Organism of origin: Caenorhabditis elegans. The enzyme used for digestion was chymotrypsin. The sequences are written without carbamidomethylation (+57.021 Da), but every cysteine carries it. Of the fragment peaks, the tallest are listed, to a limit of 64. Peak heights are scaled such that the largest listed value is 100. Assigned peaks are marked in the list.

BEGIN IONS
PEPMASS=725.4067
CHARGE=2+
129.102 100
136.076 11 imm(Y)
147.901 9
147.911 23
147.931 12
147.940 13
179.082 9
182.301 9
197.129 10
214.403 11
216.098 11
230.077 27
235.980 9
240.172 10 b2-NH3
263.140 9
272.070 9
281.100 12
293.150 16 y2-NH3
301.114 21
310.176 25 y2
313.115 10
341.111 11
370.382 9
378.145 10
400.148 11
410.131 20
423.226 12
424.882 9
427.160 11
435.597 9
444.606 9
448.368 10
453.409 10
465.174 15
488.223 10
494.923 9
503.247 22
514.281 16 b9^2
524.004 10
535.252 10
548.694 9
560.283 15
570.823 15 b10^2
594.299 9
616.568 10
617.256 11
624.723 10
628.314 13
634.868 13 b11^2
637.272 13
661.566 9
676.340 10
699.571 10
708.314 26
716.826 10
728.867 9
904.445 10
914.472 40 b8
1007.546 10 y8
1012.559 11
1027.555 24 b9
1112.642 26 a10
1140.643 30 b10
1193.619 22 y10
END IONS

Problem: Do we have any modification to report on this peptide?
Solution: None to report.

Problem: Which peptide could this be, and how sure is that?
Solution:
1. KKADERADLIKY - high, 99%

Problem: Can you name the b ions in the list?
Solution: b8, b9, b10 and b11.

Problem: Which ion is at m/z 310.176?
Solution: m/z 310.176 is assigned as y2, that is, the last 2 residues (KY), charge 1+.

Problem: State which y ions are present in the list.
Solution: y2, y8 and y10.